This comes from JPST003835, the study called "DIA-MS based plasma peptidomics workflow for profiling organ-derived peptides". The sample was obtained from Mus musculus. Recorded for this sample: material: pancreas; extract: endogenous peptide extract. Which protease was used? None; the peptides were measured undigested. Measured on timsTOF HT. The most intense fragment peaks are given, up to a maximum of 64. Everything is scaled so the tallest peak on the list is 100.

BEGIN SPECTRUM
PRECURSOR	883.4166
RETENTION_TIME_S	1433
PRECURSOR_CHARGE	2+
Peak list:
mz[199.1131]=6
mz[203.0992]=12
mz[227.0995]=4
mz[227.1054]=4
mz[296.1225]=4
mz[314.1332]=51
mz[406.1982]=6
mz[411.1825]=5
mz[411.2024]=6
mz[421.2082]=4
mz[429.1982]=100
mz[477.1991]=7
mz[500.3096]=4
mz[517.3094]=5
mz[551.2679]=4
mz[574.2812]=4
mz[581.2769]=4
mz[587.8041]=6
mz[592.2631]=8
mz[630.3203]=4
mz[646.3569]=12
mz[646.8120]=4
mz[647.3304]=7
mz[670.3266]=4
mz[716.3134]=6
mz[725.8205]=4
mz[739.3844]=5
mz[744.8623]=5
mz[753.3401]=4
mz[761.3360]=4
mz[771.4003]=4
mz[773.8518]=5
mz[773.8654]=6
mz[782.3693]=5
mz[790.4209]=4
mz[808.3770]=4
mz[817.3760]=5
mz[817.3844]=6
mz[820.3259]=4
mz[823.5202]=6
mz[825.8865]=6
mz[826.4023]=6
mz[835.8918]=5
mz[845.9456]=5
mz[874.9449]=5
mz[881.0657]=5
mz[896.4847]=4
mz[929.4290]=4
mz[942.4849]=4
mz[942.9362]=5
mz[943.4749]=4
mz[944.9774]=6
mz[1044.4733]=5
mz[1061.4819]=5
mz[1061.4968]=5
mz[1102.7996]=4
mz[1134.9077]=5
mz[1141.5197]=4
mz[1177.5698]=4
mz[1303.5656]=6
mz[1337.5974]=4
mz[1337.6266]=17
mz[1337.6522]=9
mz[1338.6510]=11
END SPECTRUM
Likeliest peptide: FQKLEENGDLYPESP 99%
Mods: none | Chemical formula: C79H116N18O28 | Calculated mass: 1764.8206 Da | Precursor mass error: -1.1 ppm | Bond coverage: 7 of 14 | Protein's organism: Mus musculus | Order not fixed by the main ion series: F1-L4, E6-D9, P12-E13
Peaks accounted for: y2 203.10; y3-H2O 314.13; y4-H2O 411.18; y4 429.20; int YPES 477.20; b4 517.31; y5 592.26; b5 646.36; b13-NH3^2+ 773.85; b13^2+ 782.37; b14-NH3^2+ 817.38; b14^2+ 825.89; b8-NH3 929.43; b9-NH3 1044.47; b9 1061.50; b11 1337.63